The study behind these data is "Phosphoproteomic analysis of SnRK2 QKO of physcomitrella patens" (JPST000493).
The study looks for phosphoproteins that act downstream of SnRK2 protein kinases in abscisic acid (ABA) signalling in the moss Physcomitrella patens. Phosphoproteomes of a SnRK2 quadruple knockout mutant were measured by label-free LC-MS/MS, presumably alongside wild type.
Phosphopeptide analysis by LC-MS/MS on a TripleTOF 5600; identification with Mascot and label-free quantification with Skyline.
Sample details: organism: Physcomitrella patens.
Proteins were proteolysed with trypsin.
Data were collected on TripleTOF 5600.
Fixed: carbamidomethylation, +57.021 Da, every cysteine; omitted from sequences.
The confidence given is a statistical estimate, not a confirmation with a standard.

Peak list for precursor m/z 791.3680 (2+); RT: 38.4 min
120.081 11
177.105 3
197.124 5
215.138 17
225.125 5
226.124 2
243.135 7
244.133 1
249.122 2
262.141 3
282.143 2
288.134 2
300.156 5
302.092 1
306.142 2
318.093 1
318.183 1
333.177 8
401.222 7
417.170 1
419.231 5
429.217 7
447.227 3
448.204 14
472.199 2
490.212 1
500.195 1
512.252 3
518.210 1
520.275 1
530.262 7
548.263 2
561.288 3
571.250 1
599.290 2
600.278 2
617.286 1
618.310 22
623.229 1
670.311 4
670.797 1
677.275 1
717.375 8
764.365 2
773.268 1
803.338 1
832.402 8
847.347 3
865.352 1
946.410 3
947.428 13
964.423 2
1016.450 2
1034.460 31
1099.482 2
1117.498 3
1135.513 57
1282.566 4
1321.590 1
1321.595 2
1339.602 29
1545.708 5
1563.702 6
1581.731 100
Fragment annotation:
* 1581.73 = precursor
* 1135.51 = y11
* 1034.46 = y10
* 1339.60 = y13
* 618.31 = y6
* 215.14 = a2
* 448.20 = y4
* 947.43 = y9
* 120.08 = imm F
* 832.40 = y8
* 717.38 = y7
* 333.18 = y3
* 530.26 = b5-H2O
* 243.14 = b2
* 429.22 = b4-H2O
* 225.13 = b2-H2O
* 419.23 = a4
* 300.16 = b3
* 1282.57 = y12
* 670.31 = y13 2+
* 561.29 = y5
* 262.14 = y2
* 946.41 = b9-H2O
* 447.23 = b4
* 1117.50 = y11-H2O
* 847.35 = b8-H2O
* 306.14 = internal-GFT
* 288.13 = internal-GFT-H2O
* 282.14 = b3-H2O
* 1016.45 = y10-H2O
* 249.12 = internal-FT
* 964.42 = b9
* 548.26 = b5
* 244.13 = y2-H2O
* 865.35 = b8
* 318.09 = internal-SDD
* 1321.59 = y13-H2O
* 318.18 = internal-IGF
* 520.28 = a5
* 617.29 = b6-H2O
ID: EIGFTSDDVGLDADK
Estimated probability: 0.99
PTMs: none
Monoisotopic mass: 1580.7206 Da
Explained intensity: 88%
Bonds covered: 12 of 14
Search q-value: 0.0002
Neutral mass: 1580.721 Da
Order not shown by the fragments: E1-I2, D14-K15